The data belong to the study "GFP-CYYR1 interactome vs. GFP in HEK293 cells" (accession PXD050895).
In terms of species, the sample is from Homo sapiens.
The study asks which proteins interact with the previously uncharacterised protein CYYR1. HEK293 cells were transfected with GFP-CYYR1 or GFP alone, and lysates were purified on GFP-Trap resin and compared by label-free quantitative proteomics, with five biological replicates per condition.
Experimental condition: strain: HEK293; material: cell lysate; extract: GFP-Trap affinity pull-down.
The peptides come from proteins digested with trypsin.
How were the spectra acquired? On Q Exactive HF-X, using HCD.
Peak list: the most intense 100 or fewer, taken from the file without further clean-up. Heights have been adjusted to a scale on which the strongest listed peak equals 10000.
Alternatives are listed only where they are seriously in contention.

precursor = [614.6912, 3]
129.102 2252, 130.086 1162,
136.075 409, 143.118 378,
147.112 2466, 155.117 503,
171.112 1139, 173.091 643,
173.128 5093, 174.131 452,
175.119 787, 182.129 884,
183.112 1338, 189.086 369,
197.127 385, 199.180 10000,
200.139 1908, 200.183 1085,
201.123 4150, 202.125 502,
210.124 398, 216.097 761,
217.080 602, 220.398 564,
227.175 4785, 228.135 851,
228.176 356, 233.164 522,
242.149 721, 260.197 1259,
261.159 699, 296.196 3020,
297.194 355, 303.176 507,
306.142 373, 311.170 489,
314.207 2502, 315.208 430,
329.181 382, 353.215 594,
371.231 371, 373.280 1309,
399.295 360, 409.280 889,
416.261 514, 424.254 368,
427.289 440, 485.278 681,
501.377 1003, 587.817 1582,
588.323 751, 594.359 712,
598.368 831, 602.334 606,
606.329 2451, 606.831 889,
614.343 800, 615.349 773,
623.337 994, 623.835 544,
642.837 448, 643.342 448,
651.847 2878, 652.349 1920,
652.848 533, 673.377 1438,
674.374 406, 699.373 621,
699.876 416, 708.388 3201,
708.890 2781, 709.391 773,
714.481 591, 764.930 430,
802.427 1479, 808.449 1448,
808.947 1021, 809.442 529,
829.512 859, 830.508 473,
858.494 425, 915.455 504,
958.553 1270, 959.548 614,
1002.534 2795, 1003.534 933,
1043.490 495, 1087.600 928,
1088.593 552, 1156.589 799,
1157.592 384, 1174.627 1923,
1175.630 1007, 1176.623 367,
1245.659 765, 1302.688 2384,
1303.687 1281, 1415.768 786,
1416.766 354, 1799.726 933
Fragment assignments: 147.112 -> y1+ +K, 260.197 -> y2+ +L, 373.280 -> y3+ +L, 501.377 -> y4+ +K, 714.481 -> y6+ +NV, 829.512 -> y7+ +D, 958.553 -> y8+ +E, 1087.600 -> y9+ +E, 1174.627 -> y10+ +S, 587.817 -> y10++, 1245.659 -> y11+ +A, 623.337 -> y11++, 1302.688 -> y12+ +G, 651.847 -> y12++, 1415.768 -> y13+ +L, 708.388 -> y13++, 764.930 -> y14++ +I, 808.449 -> y15++ +S, 227.175 -> b2+ +LL, 314.207 -> b3+ +S, 427.289 -> b4+ +I, 129.102 -> y1-H2O+, 130.086 -> y1-NH3+, 642.837 -> y12-H2O++, 296.196 -> b3-H2O+, 409.280 -> b4-H2O+, 199.180 -> a2+, 399.295 -> a4+, 143.118 -> internal LG-CO, 171.112 -> internal LG, 173.128 -> internal LS-CO, 183.112 -> internal LS-H2O, 189.086 -> internal SE-CO, 201.123 -> internal LS, 216.097 -> internal GAS, 217.080 -> internal SE, 242.149 -> internal LGA, 329.181 -> internal LGAS, 371.231 -> internal SILG, 174.131 -> internal LS-CO iso1, 200.183 -> a2+ iso1, 202.125 -> internal LS iso1, 228.176 -> b2+ iso1, 315.208 -> b3+ iso1, 588.323 -> y10++ iso1, 623.835 -> y11++ iso1, 643.342 -> y12-H2O++ iso1, 652.349 -> y12++ iso1, 652.848 -> y12++ iso2, 708.890 -> y13++ iso1, 709.391 -> y13++ iso2, 808.947 -> y15++ iso1, 809.442 -> y15++ iso2, 830.508 -> y7+ iso1, 1175.630 -> y10+ iso1, 1303.687 -> y12+ iso1, 1416.766 -> y13+ iso1
Sequence: LLSILGASEEDNVKLLK
Confidence in the match: secure
Mods: none
Theoretical neutral mass: 1841.0510 Da
Error: +0.4 ppm
Intensity explained: 72%
From protein: Folliculin (FLCN, Q8NFG4)
Location: 535-551
Stretches of unproven order: N12-V13